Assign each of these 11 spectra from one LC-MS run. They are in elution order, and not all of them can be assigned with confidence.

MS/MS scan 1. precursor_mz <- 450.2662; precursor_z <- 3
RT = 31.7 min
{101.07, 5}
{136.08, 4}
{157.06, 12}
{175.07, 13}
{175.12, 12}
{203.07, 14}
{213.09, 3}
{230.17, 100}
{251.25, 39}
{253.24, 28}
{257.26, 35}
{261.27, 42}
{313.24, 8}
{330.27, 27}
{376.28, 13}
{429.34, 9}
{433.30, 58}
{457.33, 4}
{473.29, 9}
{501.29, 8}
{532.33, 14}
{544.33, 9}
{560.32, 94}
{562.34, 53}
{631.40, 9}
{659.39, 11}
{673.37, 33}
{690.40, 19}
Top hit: SDK[+229.1629]VQEGK[+229.1629] (secure)
Annotated peaks:
{101.07, 5} "imm. Q"
{136.08, 4} "none"
{157.06, 12} "none"
{175.07, 13} "a2+"
{175.12, 12} "none"
{203.07, 14} "b2+"
{213.09, 3} "none"
{230.17, 100} "tag ion"
{251.25, 39} "none"
{253.24, 28} "none"
{257.26, 35} "none"
{261.27, 42} "none"
{313.24, 8} "none"
{330.27, 27} "none"
{376.28, 13} "y1+"
{429.34, 9} "int K[+229.1629]V-CO"
{433.30, 58} "y2+"
{457.33, 4} "int K[+229.1629]V"
{473.29, 9} "int DK[+229.1629]"
{501.29, 8} "none"
{532.33, 14} "a3+"
{544.33, 9} "y3-H2O+"
{560.32, 94} "b3+"
{562.34, 53} "y3+"
{631.40, 9} "a4+"
{659.39, 11} "b4+"
{673.37, 33} "y4-NH3+"
{690.40, 19} "y4+"

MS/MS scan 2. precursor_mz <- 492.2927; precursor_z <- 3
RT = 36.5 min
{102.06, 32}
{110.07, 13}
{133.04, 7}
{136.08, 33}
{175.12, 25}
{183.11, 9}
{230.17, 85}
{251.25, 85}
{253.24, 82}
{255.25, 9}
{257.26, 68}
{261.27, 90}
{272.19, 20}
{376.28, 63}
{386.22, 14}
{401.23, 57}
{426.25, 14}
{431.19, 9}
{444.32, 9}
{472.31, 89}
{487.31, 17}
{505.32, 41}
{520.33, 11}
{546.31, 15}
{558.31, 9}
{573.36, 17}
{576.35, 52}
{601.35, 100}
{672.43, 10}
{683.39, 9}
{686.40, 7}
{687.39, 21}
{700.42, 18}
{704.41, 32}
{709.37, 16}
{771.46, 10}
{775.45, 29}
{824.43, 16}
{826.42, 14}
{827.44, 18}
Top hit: NK[+229.1629]EVAQAEK[+229.1629] (secure)
Annotated peaks:
{102.06, 32} "imm. E"
{110.07, 13} "none"
{133.04, 7} "none"
{136.08, 33} "none"
{175.12, 25} "none"
{183.11, 9} "none"
{230.17, 85} "tag ion"
{251.25, 85} "none"
{253.24, 82} "none"
{255.25, 9} "none"
{257.26, 68} "none"
{261.27, 90} "none"
{272.19, 20} "none"
{376.28, 63} "y1+"
{386.22, 14} "none"
{401.23, 57} "none"
{426.25, 14} "none"
{431.19, 9} "none"
{444.32, 9} "a2+"
{472.31, 89} "b2+"
{487.31, 17} "y2-H2O+"
{505.32, 41} "y2+"
{520.33, 11} "none"
{546.31, 15} "none"
{558.31, 9} "none"
{573.36, 17} "a3+"
{576.35, 52} "y3+"
{601.35, 100} "b3+"
{672.43, 10} "a4+"
{683.39, 9} "b4-NH3+"
{686.40, 7} "y4-H2O+"
{687.39, 21} "y4-NH3+"
{700.42, 18} "b4+"
{704.41, 32} "y4+"
{709.37, 16} "none"
{771.46, 10} "b5+"
{775.45, 29} "y5+"
{824.43, 16} "none"
{826.42, 14} "none"
{827.44, 18} "none"

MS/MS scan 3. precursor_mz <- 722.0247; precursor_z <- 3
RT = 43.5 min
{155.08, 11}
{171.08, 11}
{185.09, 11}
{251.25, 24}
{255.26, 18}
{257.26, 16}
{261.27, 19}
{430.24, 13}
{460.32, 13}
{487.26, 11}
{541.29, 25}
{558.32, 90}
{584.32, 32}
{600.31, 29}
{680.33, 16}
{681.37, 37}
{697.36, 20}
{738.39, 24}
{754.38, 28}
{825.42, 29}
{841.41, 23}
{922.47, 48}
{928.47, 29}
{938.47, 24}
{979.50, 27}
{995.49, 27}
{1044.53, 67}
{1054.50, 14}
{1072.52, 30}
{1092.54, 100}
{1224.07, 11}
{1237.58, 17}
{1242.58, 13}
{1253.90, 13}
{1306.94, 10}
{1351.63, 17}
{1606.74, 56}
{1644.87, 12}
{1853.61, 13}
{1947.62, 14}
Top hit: [+229.1629]-RGDPGTDGSP[+15.9949]GPSGPPGPTGR (favoured)
Annotated peaks:
{155.08, 11} "int PG"
{171.08, 11} "int P[+15.9949]G"
{185.09, 11} "int PS"
{251.25, 24} "none"
{255.26, 18} "none"
{257.26, 16} "none"
{261.27, 19} "none"
{430.24, 13} "y4+"
{460.32, 13} "none"
{487.26, 11} "y5+"
{541.29, 25} "b3-NH3+"
{558.32, 90} "b3+"
{584.32, 32} "y6+"
{600.31, 29} "none"
{680.33, 16} "none"
{681.37, 37} "y7+"
{697.36, 20} "none"
{738.39, 24} "y8+"
{754.38, 28} "none"
{825.42, 29} "y9+"
{841.41, 23} "none"
{922.47, 48} "y10+"
{928.47, 29} "b7+"
{938.47, 24} "none"
{979.50, 27} "y11+"
{995.49, 27} "b20++"
{1044.53, 67} "a9+"
{1054.50, 14} "b9-H2O+"
{1072.52, 30} "b9+"
{1092.54, 100} "y12+"
{1224.07, 11} "none"
{1237.58, 17} "none"
{1242.58, 13} "b11+"
{1253.90, 13} "none"
{1306.94, 10} "none"
{1351.63, 17} "y15+"
{1606.74, 56} "y18+"
{1644.87, 12} "none"
{1853.61, 13} "none"
{1947.62, 14} "none"

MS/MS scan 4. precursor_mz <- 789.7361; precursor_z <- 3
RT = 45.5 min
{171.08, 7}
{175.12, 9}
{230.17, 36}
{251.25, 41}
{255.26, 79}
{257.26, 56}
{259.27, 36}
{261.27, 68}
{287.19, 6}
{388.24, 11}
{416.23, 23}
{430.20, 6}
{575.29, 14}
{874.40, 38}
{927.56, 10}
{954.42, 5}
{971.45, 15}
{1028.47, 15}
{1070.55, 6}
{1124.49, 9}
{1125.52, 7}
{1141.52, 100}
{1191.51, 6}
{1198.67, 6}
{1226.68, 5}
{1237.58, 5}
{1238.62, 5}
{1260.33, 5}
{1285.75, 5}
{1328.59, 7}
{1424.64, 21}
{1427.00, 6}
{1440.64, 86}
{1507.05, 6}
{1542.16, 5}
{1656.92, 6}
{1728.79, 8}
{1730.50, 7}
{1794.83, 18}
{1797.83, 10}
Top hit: [+229.1629]-GEPGK[+229.1629]P[+15.9949]GEP[+15.9949]GPP[+15.9949]GEAGNTGR (outside chance)
Annotated peaks:
{171.08, 7} "int P[+15.9949]G"
{175.12, 9} "y1+"
{230.17, 36} "tag ion"
{251.25, 41} "none"
{255.26, 79} "none"
{257.26, 56} "none"
{259.27, 36} "none"
{261.27, 68} "none"
{287.19, 6} "b1+"
{388.24, 11} "a2+"
{416.23, 23} "b2+"
{430.20, 6} "y4-NH3+"
{575.29, 14} "y6+"
{874.40, 38} "y9+"
{927.56, 10} "b5+"
{954.42, 5} "y10-NH3+"
{971.45, 15} "y10+"
{1028.47, 15} "y11+"
{1070.55, 6} "none"
{1124.49, 9} "y12-NH3+"
{1125.52, 7} "none"
{1141.52, 100} "y12+"
{1191.51, 6} "none"
{1198.67, 6} "none"
{1226.68, 5} "b8+"
{1237.58, 5} "none"
{1238.62, 5} "none"
{1260.33, 5} "none"
{1285.75, 5} "none"
{1328.59, 7} "none"
{1424.64, 21} "none"
{1427.00, 6} "none"
{1440.64, 86} "y15+"
{1507.05, 6} "none"
{1542.16, 5} "none"
{1656.92, 6} "none"
{1728.79, 8} "none"
{1730.50, 7} "none"
{1794.83, 18} "none"
{1797.83, 10} "none"

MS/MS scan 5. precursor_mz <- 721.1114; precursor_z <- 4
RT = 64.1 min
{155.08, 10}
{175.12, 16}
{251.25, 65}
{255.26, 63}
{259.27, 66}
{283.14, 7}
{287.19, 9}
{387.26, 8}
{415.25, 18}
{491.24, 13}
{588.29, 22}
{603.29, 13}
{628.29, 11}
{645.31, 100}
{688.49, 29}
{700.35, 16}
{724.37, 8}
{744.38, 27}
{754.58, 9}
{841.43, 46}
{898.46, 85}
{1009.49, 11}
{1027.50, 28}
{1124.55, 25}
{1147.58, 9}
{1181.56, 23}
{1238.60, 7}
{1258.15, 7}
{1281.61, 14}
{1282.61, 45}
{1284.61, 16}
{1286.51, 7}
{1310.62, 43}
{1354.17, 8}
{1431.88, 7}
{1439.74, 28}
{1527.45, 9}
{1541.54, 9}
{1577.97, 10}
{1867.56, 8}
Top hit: [+229.1629]-GQP[+15.9949]GDRGEK[+229.1629]GDEGPEGPVGPQGMR (favoured)
Annotated peaks:
{155.08, 10} "int GP"
{175.12, 16} "y1+"
{251.25, 65} "none"
{255.26, 63} "none"
{259.27, 66} "none"
{283.14, 7} "int GPQ"
{287.19, 9} "b1+"
{387.26, 8} "a2+"
{415.25, 18} "b2+"
{491.24, 13} "y4+"
{588.29, 22} "y5+"
{603.29, 13} "none"
{628.29, 11} "y6-NH3+"
{645.31, 100} "y6+"
{688.49, 29} "none"
{700.35, 16} "b5+"
{724.37, 8} "none"
{744.38, 27} "y7+"
{754.58, 9} "none"
{841.43, 46} "y8+"
{898.46, 85} "y9+"
{1009.49, 11} "y10-H2O+"
{1027.50, 28} "y10+"
{1124.55, 25} "y11+"
{1147.58, 9} "b19++"
{1181.56, 23} "y12+"
{1238.60, 7} "none"
{1258.15, 7} "none"
{1281.61, 14} "none"
{1282.61, 45} "none"
{1284.61, 16} "none"
{1286.51, 7} "none"
{1310.62, 43} "y13+"
{1354.17, 8} "b23++"
{1431.88, 7} "none"
{1439.74, 28} "none"
{1527.45, 9} "none"
{1541.54, 9} "none"
{1577.97, 10} "none"
{1867.56, 8} "none"

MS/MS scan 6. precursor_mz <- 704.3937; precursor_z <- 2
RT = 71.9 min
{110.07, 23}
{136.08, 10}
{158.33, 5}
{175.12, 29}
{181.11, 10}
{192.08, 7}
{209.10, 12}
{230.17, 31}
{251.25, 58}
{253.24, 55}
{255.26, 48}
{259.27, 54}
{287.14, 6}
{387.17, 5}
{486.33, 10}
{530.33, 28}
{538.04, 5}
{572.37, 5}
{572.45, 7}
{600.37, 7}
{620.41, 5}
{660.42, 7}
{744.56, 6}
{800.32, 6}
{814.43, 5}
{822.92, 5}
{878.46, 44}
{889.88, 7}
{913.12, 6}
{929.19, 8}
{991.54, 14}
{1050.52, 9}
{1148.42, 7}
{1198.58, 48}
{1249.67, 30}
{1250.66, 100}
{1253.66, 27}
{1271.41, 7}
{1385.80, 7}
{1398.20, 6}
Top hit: K[+229.1629]QNYDLLER (probable)
Annotated peaks:
{110.07, 23} "none"
{136.08, 10} "imm. Y"
{158.33, 5} "none"
{175.12, 29} "y1+"
{181.11, 10} "none"
{192.08, 7} "none"
{209.10, 12} "none"
{230.17, 31} "tag ion"
{251.25, 58} "none"
{253.24, 55} "none"
{255.26, 48} "none"
{259.27, 54} "none"
{287.14, 6} "y2-NH3+"
{387.17, 5} "none"
{486.33, 10} "b2+"
{530.33, 28} "y4+"
{538.04, 5} "none"
{572.37, 5} "a3+"
{572.45, 7} "none"
{600.37, 7} "b3+"
{620.41, 5} "none"
{660.42, 7} "none"
{744.56, 6} "none"
{800.32, 6} "none"
{814.43, 5} "none"
{822.92, 5} "none"
{878.46, 44} "b5+"
{889.88, 7} "none"
{913.12, 6} "none"
{929.19, 8} "none"
{991.54, 14} "b6+"
{1050.52, 9} "y8+"
{1148.42, 7} "none"
{1198.58, 48} "none"
{1249.67, 30} "none"
{1250.66, 100} "none"
{1253.66, 27} "none"
{1271.41, 7} "none"
{1385.80, 7} "none"
{1398.20, 6} "none"

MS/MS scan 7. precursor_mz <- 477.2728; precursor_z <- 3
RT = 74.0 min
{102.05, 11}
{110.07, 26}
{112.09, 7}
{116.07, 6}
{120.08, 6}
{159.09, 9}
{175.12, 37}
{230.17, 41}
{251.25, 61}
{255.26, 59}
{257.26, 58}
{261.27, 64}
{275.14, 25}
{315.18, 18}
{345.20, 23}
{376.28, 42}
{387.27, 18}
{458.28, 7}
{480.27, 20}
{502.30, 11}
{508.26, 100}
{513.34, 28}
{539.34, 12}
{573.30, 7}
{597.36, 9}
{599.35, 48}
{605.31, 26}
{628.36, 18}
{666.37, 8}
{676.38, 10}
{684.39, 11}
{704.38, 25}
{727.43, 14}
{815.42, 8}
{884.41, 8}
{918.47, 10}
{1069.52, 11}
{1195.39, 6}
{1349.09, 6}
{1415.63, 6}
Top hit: [+229.1629]-IDRSEPDLVR selected as M+1 (secure)
Annotated peaks:
{102.05, 11} "imm. E"
{110.07, 26} "none"
{112.09, 7} "imm. R-NH3"
{116.07, 6} "none"
{120.08, 6} "none"
{159.09, 9} "none"
{175.12, 37} "y1+"
{230.17, 41} "tag ion"
{251.25, 61} "none"
{255.26, 59} "none"
{257.26, 58} "none"
{261.27, 64} "none"
{275.14, 25} "none"
{315.18, 18} "none"
{345.20, 23} "none"
{376.28, 42} "none"
{387.27, 18} "y3+"
{458.28, 7} "b2+"
{480.27, 20} "none"
{502.30, 11} "y4+"
{508.26, 100} "none"
{513.34, 28} "none"
{539.34, 12} "none"
{573.30, 7} "none"
{597.36, 9} "b3-NH3+"
{599.35, 48} "y5+"
{605.31, 26} "none"
{628.36, 18} "none"
{666.37, 8} "none"
{676.38, 10} "none"
{684.39, 11} "b4-NH3+"
{704.38, 25} "none"
{727.43, 14} "none"
{815.42, 8} "y7+"
{884.41, 8} "none"
{918.47, 10} "none"
{1069.52, 11} "y9-NH3+"
{1195.39, 6} "none"
{1349.09, 6} "none"
{1415.63, 6} "none"

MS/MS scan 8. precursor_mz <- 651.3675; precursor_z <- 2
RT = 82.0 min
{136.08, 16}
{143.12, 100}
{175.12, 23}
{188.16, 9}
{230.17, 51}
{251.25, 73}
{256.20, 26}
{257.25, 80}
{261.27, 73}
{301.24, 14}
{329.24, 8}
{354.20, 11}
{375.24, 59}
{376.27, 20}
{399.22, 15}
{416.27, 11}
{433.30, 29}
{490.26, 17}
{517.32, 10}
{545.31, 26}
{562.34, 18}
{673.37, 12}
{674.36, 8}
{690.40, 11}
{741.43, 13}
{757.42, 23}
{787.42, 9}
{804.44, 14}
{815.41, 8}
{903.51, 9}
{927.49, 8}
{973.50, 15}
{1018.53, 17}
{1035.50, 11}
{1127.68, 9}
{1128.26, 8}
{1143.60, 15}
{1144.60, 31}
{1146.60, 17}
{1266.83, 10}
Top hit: [+229.1629]-VSEPVAN[+0.9840]SLR (secure)
Annotated peaks:
{136.08, 16} "none"
{143.12, 100} "none"
{175.12, 23} "y1+"
{188.16, 9} "none"
{230.17, 51} "tag ion"
{251.25, 73} "none"
{256.20, 26} "none"
{257.25, 80} "none"
{261.27, 73} "none"
{301.24, 14} "a1+"
{329.24, 8} "b1+"
{354.20, 11} "none"
{375.24, 59} "y3+"
{376.27, 20} "none"
{399.22, 15} "none"
{416.27, 11} "b2+"
{433.30, 29} "none"
{490.26, 17} "y4+"
{517.32, 10} "a3+"
{545.31, 26} "b3+"
{562.34, 18} "none"
{673.37, 12} "none"
{674.36, 8} "none"
{690.40, 11} "none"
{741.43, 13} "b5+"
{757.42, 23} "y7+"
{787.42, 9} "none"
{804.44, 14} "none"
{815.41, 8} "none"
{903.51, 9} "none"
{927.49, 8} "b7+"
{973.50, 15} "y9+"
{1018.53, 17} "none"
{1035.50, 11} "none"
{1127.68, 9} "none"
{1128.26, 8} "none"
{1143.60, 15} "none"
{1144.60, 31} "none"
{1146.60, 17} "none"
{1266.83, 10} "none"

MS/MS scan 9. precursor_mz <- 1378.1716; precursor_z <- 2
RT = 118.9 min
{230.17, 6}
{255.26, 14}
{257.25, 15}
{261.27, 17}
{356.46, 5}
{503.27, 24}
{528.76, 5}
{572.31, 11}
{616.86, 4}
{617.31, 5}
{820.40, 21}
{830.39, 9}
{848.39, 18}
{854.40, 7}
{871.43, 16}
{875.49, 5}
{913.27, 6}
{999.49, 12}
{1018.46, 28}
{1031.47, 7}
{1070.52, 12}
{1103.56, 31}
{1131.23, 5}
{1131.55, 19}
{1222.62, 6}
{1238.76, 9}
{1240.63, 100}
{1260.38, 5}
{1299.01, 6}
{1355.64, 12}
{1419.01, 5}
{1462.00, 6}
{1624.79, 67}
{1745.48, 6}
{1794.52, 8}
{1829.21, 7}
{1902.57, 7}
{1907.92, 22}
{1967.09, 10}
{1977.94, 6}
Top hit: [+229.1629]-GTDGGSGSP[+15.9949]GLP[+15.9949]GVDGLAGAP[+15.9949]GESGPVGR (uncertain)
Annotated peaks:
{230.17, 6} "tag ion"
{255.26, 14} "none"
{257.25, 15} "none"
{261.27, 17} "none"
{356.46, 5} "none"
{503.27, 24} "b3+"
{528.76, 5} "none"
{572.31, 11} "y6+"
{616.86, 4} "none"
{617.31, 5} "b5+"
{820.40, 21} "a8+"
{830.39, 9} "b8-H2O+"
{848.39, 18} "b8+"
{854.40, 7} "y9-NH3+"
{871.43, 16} "y9+"
{875.49, 5} "none"
{913.27, 6} "none"
{999.49, 12} "y11+"
{1018.46, 28} "b10+"
{1031.47, 7} "none"
{1070.52, 12} "y12+"
{1103.56, 31} "a11+"
{1131.23, 5} "none"
{1131.55, 19} "b11+"
{1222.62, 6} "y14-H2O+"
{1238.76, 9} "none"
{1240.63, 100} "y14+"
{1260.38, 5} "none"
{1299.01, 6} "none"
{1355.64, 12} "none"
{1419.01, 5} "none"
{1462.00, 6} "none"
{1624.79, 67} "y18+"
{1745.48, 6} "none"
{1794.52, 8} "none"
{1829.21, 7} "none"
{1902.57, 7} "none"
{1907.92, 22} "none"
{1967.09, 10} "none"
{1977.94, 6} "y22-NH3+"

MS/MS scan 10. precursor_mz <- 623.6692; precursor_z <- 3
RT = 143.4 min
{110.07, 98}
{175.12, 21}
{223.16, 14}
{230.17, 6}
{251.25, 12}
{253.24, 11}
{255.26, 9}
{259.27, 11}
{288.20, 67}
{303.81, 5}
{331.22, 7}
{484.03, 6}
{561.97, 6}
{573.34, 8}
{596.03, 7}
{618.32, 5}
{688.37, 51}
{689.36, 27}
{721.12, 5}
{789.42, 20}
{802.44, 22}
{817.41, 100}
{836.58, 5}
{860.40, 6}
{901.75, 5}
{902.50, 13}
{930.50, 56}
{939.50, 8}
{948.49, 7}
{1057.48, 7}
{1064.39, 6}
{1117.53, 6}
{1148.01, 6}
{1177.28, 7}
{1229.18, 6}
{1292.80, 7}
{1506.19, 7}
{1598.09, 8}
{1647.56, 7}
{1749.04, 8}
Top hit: [+229.1629]-TLEDELHIATNN[+0.9840]LR (probable); else [+229.1629]-TLEDELHIATN[+0.9840]NLR (outside chance)
Localization is not certain.
Annotated peaks (top candidate):
{110.07, 98} "imm. H"
{175.12, 21} "y1+"
{223.16, 14} "none"
{230.17, 6} "tag ion"
{251.25, 12} "none"
{253.24, 11} "none"
{255.26, 9} "none"
{259.27, 11} "none"
{288.20, 67} "y2+"
{303.81, 5} "none"
{331.22, 7} "b1+"
{484.03, 6} "none"
{561.97, 6} "none"
{573.34, 8} "b3+"
{596.03, 7} "none"
{618.32, 5} "y5+"
{688.37, 51} "b4+"
{689.36, 27} "y6+"
{721.12, 5} "none"
{789.42, 20} "a5+"
{802.44, 22} "y7+"
{817.41, 100} "b5+"
{836.58, 5} "none"
{860.40, 6} "none"
{901.75, 5} "none"
{902.50, 13} "a6+"
{930.50, 56} "b6+"
{939.50, 8} "y8+"
{948.49, 7} "none"
{1057.48, 7} "none"
{1064.39, 6} "none"
{1117.53, 6} "none"
{1148.01, 6} "none"
{1177.28, 7} "none"
{1229.18, 6} "none"
{1292.80, 7} "none"
{1506.19, 7} "none"
{1598.09, 8} "none"
{1647.56, 7} "none"
{1749.04, 8} "none"

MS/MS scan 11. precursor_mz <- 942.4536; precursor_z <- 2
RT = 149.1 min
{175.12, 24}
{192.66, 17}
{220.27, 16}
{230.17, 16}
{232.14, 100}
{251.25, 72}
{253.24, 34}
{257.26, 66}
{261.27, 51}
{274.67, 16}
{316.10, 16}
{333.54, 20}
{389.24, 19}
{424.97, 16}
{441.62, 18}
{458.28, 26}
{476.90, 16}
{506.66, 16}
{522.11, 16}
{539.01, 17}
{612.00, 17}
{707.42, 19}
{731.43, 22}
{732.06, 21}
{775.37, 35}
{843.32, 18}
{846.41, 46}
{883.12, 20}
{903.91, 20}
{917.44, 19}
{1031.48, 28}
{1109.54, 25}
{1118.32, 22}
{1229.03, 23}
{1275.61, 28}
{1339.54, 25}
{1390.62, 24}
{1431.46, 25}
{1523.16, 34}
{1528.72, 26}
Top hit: [+229.1629]-LDSDDAANMLYVN[+0.9840]GR (probable)
Annotated peaks:
{175.12, 24} "y1+"
{192.66, 17} "none"
{220.27, 16} "none"
{230.17, 16} "tag ion"
{232.14, 100} "y2+"
{251.25, 72} "none"
{253.24, 34} "none"
{257.26, 66} "none"
{261.27, 51} "none"
{274.67, 16} "none"
{316.10, 16} "none"
{333.54, 20} "none"
{389.24, 19} "none"
{424.97, 16} "none"
{441.62, 18} "none"
{458.28, 26} "b2+"
{476.90, 16} "none"
{506.66, 16} "none"
{522.11, 16} "none"
{539.01, 17} "none"
{612.00, 17} "none"
{707.42, 19} "none"
{731.43, 22} "none"
{732.06, 21} "none"
{775.37, 35} "b5+"
{843.32, 18} "none"
{846.41, 46} "b6+"
{883.12, 20} "none"
{903.91, 20} "none"
{917.44, 19} "b7+"
{1031.48, 28} "b8+"
{1109.54, 25} "y10+"
{1118.32, 22} "none"
{1229.03, 23} "none"
{1275.61, 28} "b10+"
{1339.54, 25} "none"
{1390.62, 24} "none"
{1431.46, 25} "none"
{1523.16, 34} "none"
{1528.72, 26} "none"

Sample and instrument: The sample originates from Mytilus galloprovincialis. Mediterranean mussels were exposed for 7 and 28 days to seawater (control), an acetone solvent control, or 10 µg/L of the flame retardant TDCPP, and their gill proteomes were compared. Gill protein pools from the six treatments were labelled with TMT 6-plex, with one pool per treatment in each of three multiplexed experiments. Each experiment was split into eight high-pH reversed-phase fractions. Sample conditions: run type: fraction series; material: gills; mixed conditions: control, solvent control (acetone) and TDCPP 10 µg/L at 7 and 28 days; extract: high pH reversed-phase peptide fraction; fraction: fraction 2. The enzyme used for digestion was trypsin. Spectrometer: LTQ Orbitrap Elite.